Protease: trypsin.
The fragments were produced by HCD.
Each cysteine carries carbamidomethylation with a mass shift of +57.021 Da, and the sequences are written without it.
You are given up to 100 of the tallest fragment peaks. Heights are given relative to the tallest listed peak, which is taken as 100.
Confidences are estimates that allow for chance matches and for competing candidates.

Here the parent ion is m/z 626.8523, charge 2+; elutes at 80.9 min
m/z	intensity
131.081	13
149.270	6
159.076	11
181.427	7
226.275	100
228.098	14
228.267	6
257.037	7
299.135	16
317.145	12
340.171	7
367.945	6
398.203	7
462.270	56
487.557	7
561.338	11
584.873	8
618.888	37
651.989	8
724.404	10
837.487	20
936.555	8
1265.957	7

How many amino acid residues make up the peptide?
12 residues in total.

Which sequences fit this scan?
- SASAVIYVPFAK	0.99

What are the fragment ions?
- 462.270: y4
- 837.487: y7
- 299.135: b4-H2O
- 228.098: b3-H2O
- 131.081: a2
- 317.145: b4
- 159.076: b2
- 561.338: y5
- 724.404: y6
- 936.555: y8
- 398.203: b5-H2O

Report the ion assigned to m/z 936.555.
At m/z 936.555 the ion is y8, which denotes the last 8 residues (VIYVPFAK), charge 1+.

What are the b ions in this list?
b2 and b4.

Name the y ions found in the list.
y4, y5, y6, y7 and y8.

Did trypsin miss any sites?
Missed cleavages: none.